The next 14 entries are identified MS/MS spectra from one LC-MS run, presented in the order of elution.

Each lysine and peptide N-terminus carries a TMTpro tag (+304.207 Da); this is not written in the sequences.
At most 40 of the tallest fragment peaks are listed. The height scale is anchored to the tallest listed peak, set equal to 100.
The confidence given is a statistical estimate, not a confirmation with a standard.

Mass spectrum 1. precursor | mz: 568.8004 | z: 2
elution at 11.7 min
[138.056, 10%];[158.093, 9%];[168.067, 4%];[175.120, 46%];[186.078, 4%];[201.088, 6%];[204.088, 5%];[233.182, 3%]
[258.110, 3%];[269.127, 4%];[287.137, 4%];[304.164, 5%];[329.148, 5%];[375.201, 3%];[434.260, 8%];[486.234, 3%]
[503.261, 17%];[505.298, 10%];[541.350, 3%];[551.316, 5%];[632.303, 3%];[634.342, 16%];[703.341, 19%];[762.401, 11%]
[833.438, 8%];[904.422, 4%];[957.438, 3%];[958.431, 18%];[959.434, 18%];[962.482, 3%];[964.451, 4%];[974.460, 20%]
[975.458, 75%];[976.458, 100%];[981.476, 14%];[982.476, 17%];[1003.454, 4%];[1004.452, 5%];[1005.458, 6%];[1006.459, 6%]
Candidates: {"EAEQAER": 0.99}
PTMs: only the fixed ones
Neutral mass: 1135.586 Da
Explained peaks:
* 175.12 = y1
* 703.34 = y6
* 503.26 = y4
* 634.34 = b3
* 762.40 = b4
* 505.30 = b2
* 158.09 = y1-NH3
* 434.26 = b1
* 833.44 = b5
* 304.16 = y2
* 329.15 = int. AEQ
* 287.14 = y2-NH3
* 632.30 = y5
* 486.23 = y4-NH3
* 375.20 = y3
* 962.48 = b6

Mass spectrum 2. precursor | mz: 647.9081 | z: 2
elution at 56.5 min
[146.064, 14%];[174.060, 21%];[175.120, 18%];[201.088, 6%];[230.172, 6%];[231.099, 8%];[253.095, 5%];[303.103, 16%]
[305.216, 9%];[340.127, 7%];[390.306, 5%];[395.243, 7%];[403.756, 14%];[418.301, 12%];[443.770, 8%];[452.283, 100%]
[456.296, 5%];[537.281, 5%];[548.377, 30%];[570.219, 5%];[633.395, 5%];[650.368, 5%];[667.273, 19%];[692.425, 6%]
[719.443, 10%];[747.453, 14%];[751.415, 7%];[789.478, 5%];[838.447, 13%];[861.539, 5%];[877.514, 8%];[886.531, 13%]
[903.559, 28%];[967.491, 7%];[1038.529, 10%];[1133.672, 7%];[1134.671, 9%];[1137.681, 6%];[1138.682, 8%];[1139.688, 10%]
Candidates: {"LSAGNPK": 0.90}
PTMs: only the fixed ones
Neutral mass: 1293.802 Da
Explained peaks:
* 548.38 = y2
* 418.30 = b1
* 719.44 = y4
* 305.22 = cleaved tag
* 877.51 = y6
* 633.40 = b4
* 390.31 = a1

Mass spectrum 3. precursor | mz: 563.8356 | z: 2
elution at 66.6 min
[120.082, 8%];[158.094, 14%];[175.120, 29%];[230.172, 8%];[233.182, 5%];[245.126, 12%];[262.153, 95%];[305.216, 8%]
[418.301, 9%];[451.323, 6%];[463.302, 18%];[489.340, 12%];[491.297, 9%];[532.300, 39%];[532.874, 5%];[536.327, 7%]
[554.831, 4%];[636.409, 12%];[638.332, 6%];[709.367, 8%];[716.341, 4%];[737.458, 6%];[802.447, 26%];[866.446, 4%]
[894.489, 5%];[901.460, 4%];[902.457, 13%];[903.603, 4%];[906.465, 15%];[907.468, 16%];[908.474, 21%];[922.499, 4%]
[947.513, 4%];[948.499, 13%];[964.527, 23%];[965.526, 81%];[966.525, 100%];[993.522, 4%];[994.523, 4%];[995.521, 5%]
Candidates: {"LAFTQSR": 0.99}
PTMs: only the fixed ones
Neutral mass: 1125.657 Da
Explained peaks:
* 262.15 = y2
* 175.12 = y1
* 158.09 = y1-NH3
* 245.13 = y2-NH3
* 636.41 = b3
* 489.34 = b2
* 418.30 = b1
* 305.22 = cleaved tag
* 709.37 = y6
* 120.08 = Imm-F
* 638.33 = y5
* 737.46 = b4
* 554.83 = prec-H2O 2+

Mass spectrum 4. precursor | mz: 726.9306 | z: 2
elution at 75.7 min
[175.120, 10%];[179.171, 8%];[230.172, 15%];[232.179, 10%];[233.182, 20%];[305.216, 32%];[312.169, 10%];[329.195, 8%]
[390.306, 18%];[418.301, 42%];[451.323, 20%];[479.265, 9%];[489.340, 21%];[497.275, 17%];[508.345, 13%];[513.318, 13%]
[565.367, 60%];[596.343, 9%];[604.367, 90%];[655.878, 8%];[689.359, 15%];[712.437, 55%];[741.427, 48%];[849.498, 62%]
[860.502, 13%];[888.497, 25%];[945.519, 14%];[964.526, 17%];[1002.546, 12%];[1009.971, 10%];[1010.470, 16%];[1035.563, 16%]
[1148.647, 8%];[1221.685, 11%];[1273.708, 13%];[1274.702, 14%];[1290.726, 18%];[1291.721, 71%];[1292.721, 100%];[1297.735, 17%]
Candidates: {"LADHFGGK": 0.99}
PTMs: only the fixed ones
Neutral mass: 1451.847 Da
Explained peaks:
* 604.37 = b3
* 849.50 = y5
* 565.37 = y3
* 712.44 = y4
* 741.43 = b4
* 418.30 = b1
* 305.22 = cleaved tag
* 888.50 = b5
* 489.34 = b2
* 451.32 = y1
* 390.31 = a1
* 964.53 = y6
* 1035.56 = y7
* 945.52 = b6
* 860.50 = a5
* 508.35 = y2
* 1002.55 = b7

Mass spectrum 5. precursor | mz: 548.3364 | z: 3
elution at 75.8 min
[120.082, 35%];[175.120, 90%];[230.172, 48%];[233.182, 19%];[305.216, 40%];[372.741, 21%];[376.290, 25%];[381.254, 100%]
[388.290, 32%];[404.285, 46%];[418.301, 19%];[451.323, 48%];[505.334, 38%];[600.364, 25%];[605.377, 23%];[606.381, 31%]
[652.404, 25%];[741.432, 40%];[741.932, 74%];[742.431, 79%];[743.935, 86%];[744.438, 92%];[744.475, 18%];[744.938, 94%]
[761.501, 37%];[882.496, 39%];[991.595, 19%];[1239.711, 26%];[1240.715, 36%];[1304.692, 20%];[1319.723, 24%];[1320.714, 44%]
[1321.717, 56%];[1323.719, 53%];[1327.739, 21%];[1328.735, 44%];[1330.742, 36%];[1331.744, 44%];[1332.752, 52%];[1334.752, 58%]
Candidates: {"VTFTEPGKR": 0.98}
PTMs: only the fixed ones
Neutral mass: 1641.987 Da
Explained peaks:
* 381.25 = y4 2+
* 175.12 = y1
* 404.29 = b1
* 305.22 = cleaved tag
* 882.50 = b5
* 505.33 = b2
* 761.50 = y4
* 1240.72 = y8 iso1
* 120.08 = Imm-F
* 1239.71 = y8
* 652.40 = b3
* 376.29 = a1
* 372.74 = y4-NH3 2+
* 991.60 = y6
* 744.48 = y4-NH3

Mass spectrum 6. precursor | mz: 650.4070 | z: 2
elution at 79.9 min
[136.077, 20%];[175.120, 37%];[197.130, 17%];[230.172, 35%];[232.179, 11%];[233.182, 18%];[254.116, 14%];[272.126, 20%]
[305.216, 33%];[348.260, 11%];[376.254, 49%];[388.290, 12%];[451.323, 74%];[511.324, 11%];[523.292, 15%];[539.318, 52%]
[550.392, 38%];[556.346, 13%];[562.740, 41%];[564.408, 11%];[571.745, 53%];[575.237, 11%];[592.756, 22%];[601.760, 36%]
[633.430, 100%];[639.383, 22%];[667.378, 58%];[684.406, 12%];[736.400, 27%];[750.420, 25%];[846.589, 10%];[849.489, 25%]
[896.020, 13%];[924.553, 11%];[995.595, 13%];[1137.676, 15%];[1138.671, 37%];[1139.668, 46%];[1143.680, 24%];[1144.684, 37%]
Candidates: {"SMAGVVK": 0.90}
PTMs: only the fixed ones
Neutral mass: 1298.799 Da
Explained peaks:
* 451.32 = y1
* 550.39 = y2
* 305.22 = cleaved tag
* 849.49 = b6
* 750.42 = b5
* 523.29 = b2

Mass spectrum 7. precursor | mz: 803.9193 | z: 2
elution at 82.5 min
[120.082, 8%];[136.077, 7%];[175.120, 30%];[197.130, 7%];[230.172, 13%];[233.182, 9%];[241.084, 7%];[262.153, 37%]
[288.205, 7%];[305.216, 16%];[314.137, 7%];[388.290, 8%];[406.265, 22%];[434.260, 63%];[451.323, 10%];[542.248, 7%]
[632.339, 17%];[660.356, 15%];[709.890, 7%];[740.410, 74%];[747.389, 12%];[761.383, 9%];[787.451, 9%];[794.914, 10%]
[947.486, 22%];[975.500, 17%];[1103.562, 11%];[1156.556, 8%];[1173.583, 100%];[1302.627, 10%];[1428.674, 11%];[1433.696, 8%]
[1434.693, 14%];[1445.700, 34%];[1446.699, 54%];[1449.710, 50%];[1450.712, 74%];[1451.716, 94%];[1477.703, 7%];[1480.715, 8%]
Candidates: {"EPESVEQLESR": 0.99}
PTMs: only the fixed ones
Neutral mass: 1605.824 Da
Explained peaks:
* 1173.58 = y10
* 434.26 = b1
* 262.15 = y2
* 175.12 = y1
* 947.49 = y8
* 406.27 = a1
* 975.50 = b6
* 632.34 = y5
* 305.22 = cleaved tag
* 660.36 = b3
* 747.39 = b4
* 1103.56 = b7
* 794.91 = prec-H2O 2+
* 761.38 = y6
* 1156.56 = y10-NH3
* 542.25 = int. PESVE
* 314.14 = int. PES

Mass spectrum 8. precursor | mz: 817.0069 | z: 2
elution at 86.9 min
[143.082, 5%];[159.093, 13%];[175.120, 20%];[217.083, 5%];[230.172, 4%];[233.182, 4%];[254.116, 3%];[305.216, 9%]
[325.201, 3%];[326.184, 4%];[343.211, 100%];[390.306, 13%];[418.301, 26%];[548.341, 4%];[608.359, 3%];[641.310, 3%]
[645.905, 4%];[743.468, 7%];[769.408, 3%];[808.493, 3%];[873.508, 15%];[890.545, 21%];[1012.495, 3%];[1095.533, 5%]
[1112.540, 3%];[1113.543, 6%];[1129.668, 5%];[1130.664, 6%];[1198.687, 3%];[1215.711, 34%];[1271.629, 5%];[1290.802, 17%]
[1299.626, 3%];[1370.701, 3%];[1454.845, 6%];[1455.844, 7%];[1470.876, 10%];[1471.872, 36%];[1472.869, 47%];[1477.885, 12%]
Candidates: {"LPLDKDPAR": 0.95}
PTMs: only the fixed ones
Neutral mass: 1631.999 Da
Explained peaks:
* 343.21 = y3
* 1215.71 = y8
* 418.30 = b1
* 890.55 = y5
* 175.12 = y1
* 1290.80 = b6
* 873.51 = int. PLDKD
* 390.31 = a1
* 305.22 = cleaved tag
* 743.47 = b4
* 326.18 = y3-NH3
* 548.34 = int. DK
* 645.91 = b6 2+
* 1198.69 = y8-NH3
* 608.36 = y8 2+
* 808.49 = prec-NH3 2+
* 325.20 = y3-H2O

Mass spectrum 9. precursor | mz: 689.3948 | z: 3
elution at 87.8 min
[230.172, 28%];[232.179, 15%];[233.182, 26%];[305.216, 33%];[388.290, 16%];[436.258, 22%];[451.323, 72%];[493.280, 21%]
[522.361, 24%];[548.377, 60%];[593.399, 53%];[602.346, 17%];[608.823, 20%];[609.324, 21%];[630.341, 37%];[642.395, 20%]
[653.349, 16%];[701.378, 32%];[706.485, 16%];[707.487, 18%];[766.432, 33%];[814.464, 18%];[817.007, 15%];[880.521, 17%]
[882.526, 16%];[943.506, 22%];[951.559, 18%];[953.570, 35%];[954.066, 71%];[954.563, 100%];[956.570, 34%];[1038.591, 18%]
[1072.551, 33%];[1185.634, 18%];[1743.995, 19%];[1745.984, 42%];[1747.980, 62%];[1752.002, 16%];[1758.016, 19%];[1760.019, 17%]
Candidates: {"HSLFNTETAVNPK": 0.90}
PTMs: only the fixed ones
Neutral mass: 2065.163 Da
Explained peaks:
* 451.32 = y1
* 548.38 = y2
* 630.34 = y9-H2O 2+
* 305.22 = cleaved tag
* 609.32 = b8-H2O 2+ iso1
* 608.82 = b8-H2O 2+
* 642.40 = b3
* 653.35 = b9 2+

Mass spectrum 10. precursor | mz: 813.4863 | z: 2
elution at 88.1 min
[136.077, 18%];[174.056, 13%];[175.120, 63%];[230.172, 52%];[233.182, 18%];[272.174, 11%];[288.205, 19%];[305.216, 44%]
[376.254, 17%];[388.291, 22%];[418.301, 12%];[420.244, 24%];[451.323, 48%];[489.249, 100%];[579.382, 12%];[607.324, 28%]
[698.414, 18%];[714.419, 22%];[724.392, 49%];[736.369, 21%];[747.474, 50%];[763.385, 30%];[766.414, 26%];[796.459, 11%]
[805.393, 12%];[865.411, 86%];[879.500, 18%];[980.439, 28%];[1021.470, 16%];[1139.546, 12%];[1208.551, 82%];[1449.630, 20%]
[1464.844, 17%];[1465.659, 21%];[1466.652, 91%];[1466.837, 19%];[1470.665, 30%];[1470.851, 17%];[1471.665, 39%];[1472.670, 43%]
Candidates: {"ATGMTLPAQK": 0.90}
PTMs: only the fixed ones
Neutral mass: 1624.958 Da
Explained peaks:
* 747.47 = y4
* 451.32 = y1
* 305.22 = cleaved tag
* 766.41 = b5
* 879.50 = b6
* 376.25 = b1
* 579.38 = y2

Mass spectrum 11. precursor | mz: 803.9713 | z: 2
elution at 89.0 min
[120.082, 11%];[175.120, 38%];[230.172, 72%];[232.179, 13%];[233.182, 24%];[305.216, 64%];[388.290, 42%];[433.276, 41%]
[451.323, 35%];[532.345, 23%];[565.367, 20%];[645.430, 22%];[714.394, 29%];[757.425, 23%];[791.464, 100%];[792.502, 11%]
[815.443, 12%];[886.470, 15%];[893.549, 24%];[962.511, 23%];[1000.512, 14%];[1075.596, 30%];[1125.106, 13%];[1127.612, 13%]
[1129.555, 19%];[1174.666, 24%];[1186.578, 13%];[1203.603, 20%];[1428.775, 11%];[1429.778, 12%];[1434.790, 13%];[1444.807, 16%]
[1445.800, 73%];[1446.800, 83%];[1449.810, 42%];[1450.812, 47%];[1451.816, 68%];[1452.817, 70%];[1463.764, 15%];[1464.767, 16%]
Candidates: {"QVLFTPATQAAR": 0.99}
PTMs: only the fixed ones
Neutral mass: 1605.928 Da
Explained peaks:
* 305.22 = cleaved tag
* 433.28 = b1
* 175.12 = y1
* 1075.60 = y10
* 714.39 = y7
* 1174.67 = y11
* 893.55 = b5
* 532.35 = b2
* 962.51 = y9
* 645.43 = b3
* 815.44 = y8
* 792.50 = b4
* 120.08 = Imm-F

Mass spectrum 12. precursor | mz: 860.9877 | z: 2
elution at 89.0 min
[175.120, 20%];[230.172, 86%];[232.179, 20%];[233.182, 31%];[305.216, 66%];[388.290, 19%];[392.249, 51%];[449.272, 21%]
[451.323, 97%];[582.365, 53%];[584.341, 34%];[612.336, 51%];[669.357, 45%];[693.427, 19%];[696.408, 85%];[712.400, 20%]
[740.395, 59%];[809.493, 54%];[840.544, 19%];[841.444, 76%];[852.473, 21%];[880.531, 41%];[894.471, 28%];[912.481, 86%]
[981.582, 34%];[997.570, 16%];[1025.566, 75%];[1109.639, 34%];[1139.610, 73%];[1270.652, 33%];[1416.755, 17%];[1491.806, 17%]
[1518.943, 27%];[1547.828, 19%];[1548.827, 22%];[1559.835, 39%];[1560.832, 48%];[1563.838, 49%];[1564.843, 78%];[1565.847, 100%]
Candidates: {"SGYGATALNMK": 0.99}
PTMs: only the fixed ones
Neutral mass: 1719.961 Da
Explained peaks:
* 451.32 = y1
* 912.48 = b7
* 696.41 = y3
* 841.44 = b6
* 1025.57 = b8
* 1139.61 = b9
* 305.22 = cleaved tag
* 740.40 = b5
* 809.49 = y4
* 582.37 = y2
* 612.34 = b3
* 392.25 = b1
* 669.36 = b4
* 880.53 = y5
* 1109.64 = y8
* 981.58 = y6
* 584.34 = a3
* 1270.65 = b10
* 894.47 = b7-H2O
* 852.47 = prec-NH3 2+
* 449.27 = b2
* 712.40 = a5
* 997.57 = a8

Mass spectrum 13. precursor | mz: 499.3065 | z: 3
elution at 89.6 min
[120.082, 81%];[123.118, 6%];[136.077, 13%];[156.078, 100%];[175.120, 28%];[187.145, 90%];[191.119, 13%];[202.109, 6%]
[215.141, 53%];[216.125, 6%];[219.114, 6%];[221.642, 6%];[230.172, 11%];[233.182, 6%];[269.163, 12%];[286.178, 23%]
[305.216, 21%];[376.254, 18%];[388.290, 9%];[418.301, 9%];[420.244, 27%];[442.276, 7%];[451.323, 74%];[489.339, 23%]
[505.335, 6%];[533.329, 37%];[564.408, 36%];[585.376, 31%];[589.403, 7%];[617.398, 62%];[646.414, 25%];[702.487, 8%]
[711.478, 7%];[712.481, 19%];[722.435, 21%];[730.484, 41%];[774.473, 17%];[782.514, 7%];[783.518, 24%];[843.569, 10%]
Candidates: {"DLLQHSPLLR": 0.99}
PTMs: only the fixed ones
Neutral mass: 1494.898 Da
Explained peaks:
* 533.33 = b2
* 585.38 = y5
* 175.12 = y1
* 420.24 = b1
* 646.41 = b3
* 305.22 = cleaved tag
* 722.44 = y6
* 774.47 = b4
* 505.34 = a2

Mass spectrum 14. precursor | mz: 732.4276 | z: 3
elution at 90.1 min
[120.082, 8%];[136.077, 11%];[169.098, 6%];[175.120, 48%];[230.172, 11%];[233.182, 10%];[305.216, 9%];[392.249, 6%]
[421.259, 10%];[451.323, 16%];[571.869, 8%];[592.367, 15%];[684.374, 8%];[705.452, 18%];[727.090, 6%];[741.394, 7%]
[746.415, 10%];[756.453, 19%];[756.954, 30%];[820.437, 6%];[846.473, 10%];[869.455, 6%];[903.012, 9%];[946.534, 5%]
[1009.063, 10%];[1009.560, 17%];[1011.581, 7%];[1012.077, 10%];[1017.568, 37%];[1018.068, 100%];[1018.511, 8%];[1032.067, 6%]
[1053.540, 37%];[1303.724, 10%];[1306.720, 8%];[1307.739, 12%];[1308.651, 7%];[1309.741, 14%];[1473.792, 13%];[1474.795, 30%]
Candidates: {"SLSLPALRPSGAGPPVSER": 0.99}
PTMs: only the fixed ones
Neutral mass: 2194.261 Da
Explained peaks:
* 175.12 = y1
* 1053.54 = y11
* 756.95 = b13 2+ iso1
* 756.45 = b13 2+
* 705.45 = b4
* 592.37 = b3
* 1473.79 = y15-NH3
* 305.22 = cleaved tag
* 571.87 = b8 2+
* 684.37 = y6
* 741.39 = y7
* 392.25 = b1
* 869.46 = y9

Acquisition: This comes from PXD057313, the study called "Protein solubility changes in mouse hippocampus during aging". Organism: Mus musculus. The sample: run type: fraction series; material: hippocampus; fraction: 8. The enzyme used for digestion was trypsin. The instrument in this experiment was Orbitrap Exploris 480; ions were fragmented by HCD.